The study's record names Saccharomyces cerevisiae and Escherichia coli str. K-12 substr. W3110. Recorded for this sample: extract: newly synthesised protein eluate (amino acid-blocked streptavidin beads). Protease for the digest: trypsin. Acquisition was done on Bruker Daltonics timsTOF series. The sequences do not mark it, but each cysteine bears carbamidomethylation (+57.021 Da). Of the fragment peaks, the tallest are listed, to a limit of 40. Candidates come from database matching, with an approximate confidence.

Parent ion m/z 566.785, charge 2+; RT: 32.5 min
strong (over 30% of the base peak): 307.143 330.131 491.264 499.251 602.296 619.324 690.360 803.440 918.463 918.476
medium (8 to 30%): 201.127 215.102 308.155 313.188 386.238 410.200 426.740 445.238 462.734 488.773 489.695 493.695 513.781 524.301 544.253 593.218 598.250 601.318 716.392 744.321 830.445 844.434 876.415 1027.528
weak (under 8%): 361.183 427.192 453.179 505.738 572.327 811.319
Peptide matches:
* DVDLAQALCK, 99%
Calculated mass: 1131.5594 Da
Intensity explained: 55%
Backbone bonds with an ion: 6 of 9
Source protein: Putative ABC transporter arginine-binding protein 2 (artI, P30859)
Species: Escherichia coli
Stretches of unproven order: D1-V2, A7-L8, C9-K10
Peak identities: 307.14 -> y2, 491.26 -> y4, 619.32 -> y5, 690.36 -> y6, 803.44 -> y7, 918.48 -> y8, 215.10 -> b2, 330.13 -> b3, 602.30 -> y5-NH3, 313.19 -> LAQ internal